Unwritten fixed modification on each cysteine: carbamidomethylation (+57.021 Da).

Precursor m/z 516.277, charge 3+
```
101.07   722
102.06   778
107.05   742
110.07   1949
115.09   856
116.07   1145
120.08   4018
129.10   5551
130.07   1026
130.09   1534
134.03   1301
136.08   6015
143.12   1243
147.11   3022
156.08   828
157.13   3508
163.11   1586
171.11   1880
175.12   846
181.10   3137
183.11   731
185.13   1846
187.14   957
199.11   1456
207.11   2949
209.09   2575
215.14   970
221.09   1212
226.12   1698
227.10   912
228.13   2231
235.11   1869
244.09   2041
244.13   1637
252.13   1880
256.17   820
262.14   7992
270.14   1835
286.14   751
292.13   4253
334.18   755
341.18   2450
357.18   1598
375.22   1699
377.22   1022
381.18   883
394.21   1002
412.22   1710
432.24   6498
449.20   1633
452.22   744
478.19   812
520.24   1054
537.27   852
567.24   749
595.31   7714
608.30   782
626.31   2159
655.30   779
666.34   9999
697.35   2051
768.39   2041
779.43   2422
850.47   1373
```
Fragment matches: y1 +K at 147.11, y2 +D at 262.14, y3 +L at 375.22, y4 +G at 432.24, y5 +Y at 595.31, y6 +A at 666.34, y7 +I at 779.43, y8 +A at 850.47, b2 +IN at 228.13, b3 +E at 357.18, b6 +PTA at 626.31, b7 +A at 697.35, b8 +A at 768.39, y1-H2O at 129.10, y1-NH3 at 130.09, y2-H2O at 244.13, b5-H2O at 537.27, b6-H2O at 608.30, internal GL-CO at 143.12, internal AI-CO at 157.13, internal GL at 171.11, internal PT-H2O at 181.10, internal AI at 185.13, internal PT at 199.11, internal AY-CO at 207.11, internal EP-H2O at 209.09, internal YG at 221.09, internal EP at 227.10, internal AY at 235.11, internal NE at 244.09, internal PTA-H2O at 252.13, internal AAI at 256.17, internal PTA at 270.14, internal GLD at 286.14, internal AYG at 292.13, internal YGL at 334.18, internal PTAA at 341.18, internal PTAAA at 412.22, internal YGLD at 449.20, imm(E) at 102.06, imm(Y) at 136.08
Top candidate: INEPTAAAIAYGLDK
Confidence in the match: weak
Could also be: INEPTAAALAYGLDK (weak)
I/L variants: identical fragment masses.

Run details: The sample material stems from Homo sapiens. The sample: strain: EBV-transformed B-lymphoblastoid cell line; material: cells; medium: RPMI with 10% fetal calf serum; extract: HLA-DQ bound peptides, anti-DQ affinity purification and acid elution; method: nano-LC C18, Q Exactive data-dependent acquisition, positive mode. Note that fragmentation was by HCD.